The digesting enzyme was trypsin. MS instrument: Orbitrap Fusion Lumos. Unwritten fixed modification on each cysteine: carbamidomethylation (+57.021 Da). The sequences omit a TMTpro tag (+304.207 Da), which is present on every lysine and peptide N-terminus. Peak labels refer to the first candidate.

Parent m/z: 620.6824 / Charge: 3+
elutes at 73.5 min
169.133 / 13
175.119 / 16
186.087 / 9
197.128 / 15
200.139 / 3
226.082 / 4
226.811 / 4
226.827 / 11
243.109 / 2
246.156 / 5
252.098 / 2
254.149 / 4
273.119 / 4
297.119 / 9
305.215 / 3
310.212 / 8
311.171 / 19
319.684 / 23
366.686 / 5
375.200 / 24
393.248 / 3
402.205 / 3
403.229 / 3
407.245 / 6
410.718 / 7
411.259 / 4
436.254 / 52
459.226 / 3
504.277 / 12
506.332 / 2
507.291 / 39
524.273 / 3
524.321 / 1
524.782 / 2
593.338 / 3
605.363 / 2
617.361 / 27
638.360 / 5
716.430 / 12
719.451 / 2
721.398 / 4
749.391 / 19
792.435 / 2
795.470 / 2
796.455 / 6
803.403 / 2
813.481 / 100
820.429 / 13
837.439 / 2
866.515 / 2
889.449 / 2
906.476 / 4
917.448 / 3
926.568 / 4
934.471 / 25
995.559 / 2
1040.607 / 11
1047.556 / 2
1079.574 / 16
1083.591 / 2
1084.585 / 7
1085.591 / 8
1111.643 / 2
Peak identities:
y(1)	175.119
y(3)	403.229
y(4)	504.277
y(5)	617.361
y(6)	716.430
y(7)	813.481
y(7)^2+	407.245
y(8)	926.568
y(9)	1040.607
y(10)	1111.643
b(1)	436.254
b(2)	507.291
b(4)	749.391
b(5)	820.429
b(6)	934.471
b(7)	1047.556
y(2)-NH3	273.119
y(7)-H2O	795.470
y(7)-NH3	796.455
b(5)-NH3	803.403
b(6)-NH3	917.448
a(3)	593.338
a(4)	721.398
a(5)	792.435
a(6)	906.476
PV-CO internal	169.133
AN internal	186.087
PV internal	197.128
NQ internal	243.109
IPV internal	310.212
PVIT internal	411.259
cleaved tag	305.215
First choice: MANQANIPVITLDR
Assignment confidence: 99%
Close rivals: -
Theoretical neutral mass: 1859.0260 Da
Precursor error: -0.3 ppm
Measured neutral mass: 1859.025 Da